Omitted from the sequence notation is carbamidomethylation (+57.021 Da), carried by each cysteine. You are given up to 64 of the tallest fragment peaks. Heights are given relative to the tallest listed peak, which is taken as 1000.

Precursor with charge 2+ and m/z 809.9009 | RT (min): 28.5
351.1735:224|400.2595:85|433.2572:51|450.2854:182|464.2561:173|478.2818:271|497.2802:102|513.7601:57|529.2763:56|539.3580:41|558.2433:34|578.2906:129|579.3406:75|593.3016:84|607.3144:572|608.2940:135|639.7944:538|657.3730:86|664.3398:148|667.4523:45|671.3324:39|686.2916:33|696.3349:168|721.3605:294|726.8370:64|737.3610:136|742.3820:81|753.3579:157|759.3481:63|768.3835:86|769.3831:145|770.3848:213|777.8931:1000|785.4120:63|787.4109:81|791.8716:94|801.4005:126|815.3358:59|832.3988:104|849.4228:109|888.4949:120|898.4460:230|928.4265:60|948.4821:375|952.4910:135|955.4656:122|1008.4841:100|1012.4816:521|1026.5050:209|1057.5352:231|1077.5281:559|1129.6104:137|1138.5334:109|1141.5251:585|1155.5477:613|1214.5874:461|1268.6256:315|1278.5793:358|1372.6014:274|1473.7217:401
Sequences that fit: {"LNIHEYQGAELM(ox)GK": 0.99}
Modified residues: oxidation on M12 | Elemental formula: C70H111N19O23S | Calculated monoisotopic mass: 1617.7821 Da | Matched intensity: 67% | Bond coverage: 11 of 13 | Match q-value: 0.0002 | Neutral mass: 1617.787 Da | Order taken from the database: M12-K14
Peaks accounted for: 1155.5477 b10 | 1141.5251 y10 | 607.3144 b5 | 1077.5281 y10-CH4SO | 639.7944 y11^2 | 1012.4816 y9 | 1214.5874 y11-CH4SO | 948.4821 y9-CH4SO | 1278.5793 y11 | 1268.6256 b11 | 721.3605 y7 | 478.2818 b4 | 898.4460 b7 | 351.1735 y3 | 770.3848 b6 | 1026.5050 b9 | 450.2854 a4 | 464.2561 y4 | 696.3349 y12^2 | 753.3579 y13^2 | 664.3398 y6 | 801.4005 precursor-NH3^2 | 955.4656 b8 | 1138.5334 b10-NH3 | 849.4228 y8 | 832.3988 y8-NH3 | 1008.4841 b9-H2O | 400.2595 y4-CH4SO | 593.3016 y5 | 513.7601 b9^2

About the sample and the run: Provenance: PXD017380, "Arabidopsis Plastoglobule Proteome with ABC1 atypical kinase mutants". Species sampled: Arabidopsis thaliana. Sample conditions: strain: Col-0; time: 2.5 weeks growth; medium: soil, 16 hour photoperiod. The proteins had been digested by trypsin. MS used: Q Exactive.